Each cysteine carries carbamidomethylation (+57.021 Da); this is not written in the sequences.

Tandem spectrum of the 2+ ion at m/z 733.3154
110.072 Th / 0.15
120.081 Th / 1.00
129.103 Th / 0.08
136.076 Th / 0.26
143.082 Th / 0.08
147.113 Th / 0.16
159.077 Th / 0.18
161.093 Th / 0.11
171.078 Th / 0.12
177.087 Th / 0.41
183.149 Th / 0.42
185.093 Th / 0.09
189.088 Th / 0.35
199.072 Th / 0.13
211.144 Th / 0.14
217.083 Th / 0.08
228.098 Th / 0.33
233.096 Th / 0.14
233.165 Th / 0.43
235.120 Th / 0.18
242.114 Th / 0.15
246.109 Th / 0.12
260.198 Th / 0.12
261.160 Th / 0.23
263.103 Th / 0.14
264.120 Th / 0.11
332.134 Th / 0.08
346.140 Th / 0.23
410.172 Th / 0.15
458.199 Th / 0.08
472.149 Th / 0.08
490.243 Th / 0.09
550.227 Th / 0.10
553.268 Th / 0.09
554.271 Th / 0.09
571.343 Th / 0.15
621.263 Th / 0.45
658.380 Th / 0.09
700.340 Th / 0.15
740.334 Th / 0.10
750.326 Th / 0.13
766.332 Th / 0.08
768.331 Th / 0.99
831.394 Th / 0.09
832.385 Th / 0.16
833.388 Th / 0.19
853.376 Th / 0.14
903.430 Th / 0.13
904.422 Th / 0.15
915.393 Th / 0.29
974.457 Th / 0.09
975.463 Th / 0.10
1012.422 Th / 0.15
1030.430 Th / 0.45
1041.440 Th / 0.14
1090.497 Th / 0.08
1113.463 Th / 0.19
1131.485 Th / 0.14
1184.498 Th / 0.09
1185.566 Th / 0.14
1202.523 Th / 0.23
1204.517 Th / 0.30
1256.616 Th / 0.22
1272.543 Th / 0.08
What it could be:
  HPDEAAFFDTASTG (confidence 0.99)
Formula: C64H88N16O24
Cleavages seen: 9 of 13
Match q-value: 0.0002
Species: Homo sapiens
Observed mass: 1464.616 Da
Peptide ends: one end was not made by the enzyme
Order not shown by the fragments: H1-P2, D3-A5, T13-G14
Ion assignments: 110.072 [H immonium]; 120.081 [F immonium]; 143.082 [internal AA]; 159.077 [y2-H2O]; 161.093 [internal ST-CO]; 171.078 [internal ST-H2O]; 177.087 [y2]; 189.088 [internal ST]; 199.072 [internal DT-H2O]; 217.083 [internal DT]; 235.120 [b2]; 246.109 [y3-H2O]; 263.103 [internal FD]; 264.120 [y3]; 332.134 [b3-H2O]; 410.172 [internal FFD]; 458.199 [b8^2]; 550.227 [b5]; 621.263 [b6]; 740.334 [a7]; 750.326 [b7-H2O]; 768.331 [b7]; 915.393 [b8]; 1012.422 [b9-H2O]; 1030.430 [b9]; 1113.463 [b10-H2O]; 1131.485 [b10]; 1184.498 [b11-H2O]; 1202.523 [b11]

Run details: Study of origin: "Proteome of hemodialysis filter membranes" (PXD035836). Material from Homo sapiens was analysed. Sample conditions: material: hemodialysis membrane eluate; clinical group: end stage renal disease; treatment: hemodialysis; extract: chaotropic buffer elution; time: day 5; method: Orbitrap Exploris 480 with FAIMS. enzyme=trypsin. Fragmentation mode: HCD.